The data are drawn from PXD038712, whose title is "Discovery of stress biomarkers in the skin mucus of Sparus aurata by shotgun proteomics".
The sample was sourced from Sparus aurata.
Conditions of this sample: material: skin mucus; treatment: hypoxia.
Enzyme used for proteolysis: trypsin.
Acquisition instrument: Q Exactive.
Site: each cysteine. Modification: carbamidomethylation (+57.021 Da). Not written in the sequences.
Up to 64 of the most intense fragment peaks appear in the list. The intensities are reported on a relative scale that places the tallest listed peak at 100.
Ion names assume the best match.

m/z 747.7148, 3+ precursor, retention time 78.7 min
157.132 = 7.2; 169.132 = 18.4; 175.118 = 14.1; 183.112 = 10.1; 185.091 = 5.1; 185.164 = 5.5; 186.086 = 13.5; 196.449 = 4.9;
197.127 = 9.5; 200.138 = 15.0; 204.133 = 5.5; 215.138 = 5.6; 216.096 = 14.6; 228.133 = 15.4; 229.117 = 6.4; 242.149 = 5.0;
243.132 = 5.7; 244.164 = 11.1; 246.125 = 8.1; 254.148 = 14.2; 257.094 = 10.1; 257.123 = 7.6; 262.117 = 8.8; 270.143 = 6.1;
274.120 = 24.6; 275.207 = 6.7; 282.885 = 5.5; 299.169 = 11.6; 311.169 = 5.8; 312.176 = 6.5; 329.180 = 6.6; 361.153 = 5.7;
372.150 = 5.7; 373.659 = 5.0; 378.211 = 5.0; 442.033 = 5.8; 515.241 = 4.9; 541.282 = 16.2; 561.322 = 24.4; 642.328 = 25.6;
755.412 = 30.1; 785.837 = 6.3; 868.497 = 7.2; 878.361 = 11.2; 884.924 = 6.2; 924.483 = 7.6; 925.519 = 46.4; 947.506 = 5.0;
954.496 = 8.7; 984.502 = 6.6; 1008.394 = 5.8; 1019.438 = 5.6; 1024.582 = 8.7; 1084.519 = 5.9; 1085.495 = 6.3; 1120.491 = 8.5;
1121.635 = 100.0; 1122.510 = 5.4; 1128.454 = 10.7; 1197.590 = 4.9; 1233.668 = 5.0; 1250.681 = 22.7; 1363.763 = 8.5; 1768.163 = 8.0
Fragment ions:
m/z 169.132: internal PV-CO
m/z 175.118: y1
m/z 197.127: internal PV
m/z 200.138: internal NI-CO
m/z 215.138: internal LT
m/z 216.096: internal SQ
m/z 228.133: internal NI
m/z 243.132: internal IE
m/z 246.125: a2
m/z 254.148: internal PVG
m/z 274.120: b2
m/z 311.169: internal TNI-H2O
m/z 312.176: y2
m/z 329.180: internal TNI
m/z 361.153: b3
m/z 378.211: y6++
m/z 541.282: y4
m/z 561.322: y10++
m/z 642.328: y5
m/z 755.412: y6
m/z 868.497: y7
m/z 878.361: b8
m/z 925.519: y8
m/z 984.502: y18++
m/z 1024.582: y9
m/z 1120.491: b10
m/z 1121.635: y10
m/z 1233.668: y11-NH3
m/z 1250.681: y11
m/z 1363.763: y12
Call: ICSSSQTNIEPVGILTTQHR
Estimated probability: 0.99
Lower-ranked matches: none
Calculated mass: 2240.1219 Da
Mass error: +0.3 ppm
Intensity explained: 68%
Cleavages seen: 13 of 19
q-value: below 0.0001
Protein's organism: Sparus aurata
Order not shown by the fragments: I1-C2, S4-N8, T17-Q18